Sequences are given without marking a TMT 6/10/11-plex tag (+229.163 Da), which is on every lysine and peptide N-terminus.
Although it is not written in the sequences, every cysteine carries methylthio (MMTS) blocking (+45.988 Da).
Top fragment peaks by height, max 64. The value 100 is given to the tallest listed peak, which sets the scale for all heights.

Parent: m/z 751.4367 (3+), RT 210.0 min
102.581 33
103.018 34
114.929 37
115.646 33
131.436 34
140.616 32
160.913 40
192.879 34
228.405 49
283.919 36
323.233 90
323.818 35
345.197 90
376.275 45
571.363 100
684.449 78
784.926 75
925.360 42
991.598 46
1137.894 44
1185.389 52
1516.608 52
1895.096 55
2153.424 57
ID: DILIPPEGELDADLRK [probable]
Mods: only the fixed ones | Elemental formula: C95[13C]8H172N22[15N]2O31 | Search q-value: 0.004 | From protein: Titin (Q28733) | Protein positions: 1618-1633 | Species: Oryctolagus cuniculus | Residues the ladder does not order: P5-D13, L14-R15
Peak identities: 323.233 y3++ | 345.197 b1 | 376.275 y1 | 571.363 b3 | 684.449 b4 | 784.926 y12++

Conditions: Source species: Oryctolagus cuniculus. The sample: strain: New Zealand White; material: left ventricular myocardium; tmt channels: daunorubicin-treated and saline control, 3 animals each. The proteins had been digested by trypsin. Data were collected with HCD fragmentation on Q Exactive.